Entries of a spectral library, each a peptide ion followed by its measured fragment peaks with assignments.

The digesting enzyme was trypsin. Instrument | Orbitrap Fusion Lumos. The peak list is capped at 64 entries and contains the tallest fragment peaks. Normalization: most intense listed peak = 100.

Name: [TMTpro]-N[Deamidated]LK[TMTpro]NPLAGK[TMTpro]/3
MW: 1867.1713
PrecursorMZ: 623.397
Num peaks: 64
226.825 42
230.170 31
233.181 6
305.215 25 intact tag
322.670 6
323.224 15
364.127 11
374.215 6
376.256 6
388.291 11
409.735 6
416.702 13
420.241 100 b1
447.291 7
451.320 48 y1
483.320 12 b3(2+)
486.789 10
508.342 48 y2
526.346 8
533.330 11 b2
540.338 59 b4(2+)
548.376 9
552.369 8
558.294 19
579.378 60 y3
588.866 15 b5(2+)
591.363 16
617.727 9 prec-17(3+)
631.411 15
645.408 28 b6(2+)
660.440 9 int LK[TMTpro]N
680.928 19 b7(2+)
692.466 9 y4
716.469 8 y8-17(2+)
724.478 6
724.975 56 y8(2+)
747.428 10
782.489 13
789.514 63 y5
796.493 9
820.008 17
853.534 16
854.027 61
903.557 18 y6
918.538 6
920.538 6
922.551 7
924.559 10
946.523 7
1079.677 10 b4
1084.565 6
1128.682 6
1134.701 6
1287.820 7
1289.821 12 b6
1293.828 6
1294.831 6
1545.906 20
1549.923 12
1551.921 19
1553.935 19
1555.946 15
1557.942 20
1559.943 14
Confidence in the match: 99%

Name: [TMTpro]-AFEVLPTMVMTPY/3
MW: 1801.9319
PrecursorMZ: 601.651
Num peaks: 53
181.097 14 int PT-18
199.107 12 int PT
201.087 4
215.086 3 int TM-18
226.816 38
226.832 16
230.171 3
231.116 5 int MV
233.095 4 int TM
243.360 3
279.133 76 y2
302.154 3
305.215 7 intact tag
312.137 15 int PTM-18
330.147 15 int PTM
332.164 4 int TMV
376.220 5
376.252 20 b1
380.182 7 y3
382.261 2
401.220 12
406.263 4
413.183 4
418.299 4
429.215 16 int PTMV
432.761 6
451.321 7
477.001 3
493.208 3 y4-18
519.346 7
523.319 22 b2
531.812 3
532.311 3
560.253 3 int PTMVM
580.363 3
590.385 6
599.792 3
624.367 7 a3
643.294 6
644.290 3
651.362 4
652.362 100 b3
661.305 4 int PTMVMT
693.451 3
719.426 10
723.435 13 a4
745.321 4
751.430 81 b4
770.499 4
837.522 4
864.514 52 b5
1044.606 5 b7-18
1062.610 4 b7
Confidence in the match: 99%

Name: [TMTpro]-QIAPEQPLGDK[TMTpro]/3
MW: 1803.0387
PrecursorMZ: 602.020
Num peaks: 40
183.149 15 int PL-28
211.144 6 int PL
226.813 24
226.829 38
227.103 17 int PE
244.129 10
274.690 4
305.215 14 intact tag
355.161 29 int PEQ
388.287 13
405.280 7 a1
406.213 5
417.258 18 y5(2+)
433.273 42 b1
451.319 50 y1
461.305 6
472.282 6 y6-18(2+)
476.323 3
492.611 3
508.339 8
546.357 46 b2
548.374 21
566.348 16 y2
589.399 7 a3
616.391 6
617.394 100 b3
622.360 5
623.368 58 y3
678.341 7
736.451 19 y4
748.392 5
833.505 41 y5
843.489 23 b5
844.503 4
860.516 6
869.327 4
875.426 7
971.549 19 b6
1048.583 4
1071.543 6
Confidence in the match: 99%

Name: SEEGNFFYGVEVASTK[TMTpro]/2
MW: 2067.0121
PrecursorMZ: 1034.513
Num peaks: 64
217.082 13 b2
226.815 44
226.831 28
230.170 4
259.094 4 int EE
267.149 5
283.104 10 int EGN-18
291.133 4
301.113 14 int EGN
305.215 8 intact tag
311.137 4 int FY
319.141 7 int GNF
328.112 6 b3-18
346.123 5 b3
347.140 4
368.160 5 int FYG
385.150 5
388.288 4
409.185 5 int NFF
421.187 8
430.172 7
448.182 14 int EGNF
451.319 54 y1
472.171 4
476.970 4
482.154 8
499.178 9 b5-18
500.162 23 b5-17
505.195 6
517.188 6 b5
532.214 8
550.230 4
552.367 49 y2
559.216 6
595.242 5
619.237 12
621.387 6 y3-18
629.218 7
639.398 91 y3
646.242 15 b6-18
647.233 16 b6-17
664.255 23 b6
710.435 100 y4
745.300 5
766.304 7
767.307 9
776.290 6
777.293 6
793.313 8 b7-18
795.299 5
809.503 49 y5
811.320 7 b7
920.530 9 y6-18
938.546 65 y6
1037.617 11 y7
1038.619 14 y7 isotope
1076.625 6 y8-18
1094.634 54 y8
1095.637 57 y8 isotope
1222.661 3
1257.698 31 y9
1258.701 34 y9 isotope
1404.777 9 y10
1405.770 21
Confidence in the match: 99%